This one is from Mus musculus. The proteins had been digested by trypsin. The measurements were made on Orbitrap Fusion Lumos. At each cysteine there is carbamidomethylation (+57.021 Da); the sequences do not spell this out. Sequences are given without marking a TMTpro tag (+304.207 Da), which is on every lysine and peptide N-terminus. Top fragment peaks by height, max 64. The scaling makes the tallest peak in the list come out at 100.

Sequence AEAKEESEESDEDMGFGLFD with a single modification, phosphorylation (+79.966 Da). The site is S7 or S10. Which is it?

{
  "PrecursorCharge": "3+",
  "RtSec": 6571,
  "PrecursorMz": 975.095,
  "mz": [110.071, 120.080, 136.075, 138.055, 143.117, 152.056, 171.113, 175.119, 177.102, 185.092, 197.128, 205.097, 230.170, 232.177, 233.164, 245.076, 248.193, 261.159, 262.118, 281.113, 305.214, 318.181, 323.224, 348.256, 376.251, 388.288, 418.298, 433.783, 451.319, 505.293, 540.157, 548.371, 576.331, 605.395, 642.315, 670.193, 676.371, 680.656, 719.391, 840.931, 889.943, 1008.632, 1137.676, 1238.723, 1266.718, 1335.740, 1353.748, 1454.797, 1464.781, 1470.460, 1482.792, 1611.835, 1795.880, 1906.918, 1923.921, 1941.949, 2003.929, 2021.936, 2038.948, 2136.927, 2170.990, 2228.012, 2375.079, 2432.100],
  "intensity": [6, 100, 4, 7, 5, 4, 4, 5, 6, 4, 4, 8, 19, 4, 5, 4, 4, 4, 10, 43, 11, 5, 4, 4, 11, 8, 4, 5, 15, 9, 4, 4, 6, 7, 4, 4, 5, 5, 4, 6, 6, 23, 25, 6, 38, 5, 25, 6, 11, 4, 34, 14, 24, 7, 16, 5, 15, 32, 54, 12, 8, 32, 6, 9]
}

So it is S10: AEAKEESEES[Phospho]DEDMGFGLFD. b7 at 1353.748, b8 at 1482.792 and b9 at 1611.835: consistent with S10, not with S7.

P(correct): 0.99
Ion assignments:
- 120.08: immonium F
- 143.12: internal-GL-CO
- 171.11: internal-GL
- 177.10: internal-GF-CO
- 205.10: internal-GF
- 233.16: internal-LF-CO
- 245.08: internal-DE
- 261.16: internal-LF
- 262.12: internal-GFG
- 281.11: y2
- 305.21: tag ion
- 318.18: internal-FGL
- 348.26: a1
- 376.25: b1
- 505.29: b2
- 576.33: b3
- 840.93: b10-H3PO4++
- 1008.63: b4
- 1137.68: b5
- 1238.72: a6
- 1266.72: b6
- 1335.74: b7-H2O
- 1353.75: b7
- 1454.80: a8
- 1464.78: b8-H2O
- 1482.79: b8
- 1611.84: b9
- 1795.88: b11-H3PO4
- 2170.99: b14-H3PO4
- 2228.01: b15-H3PO4
- 2375.08: b16-H3PO4
- 2432.10: b17-H3PO4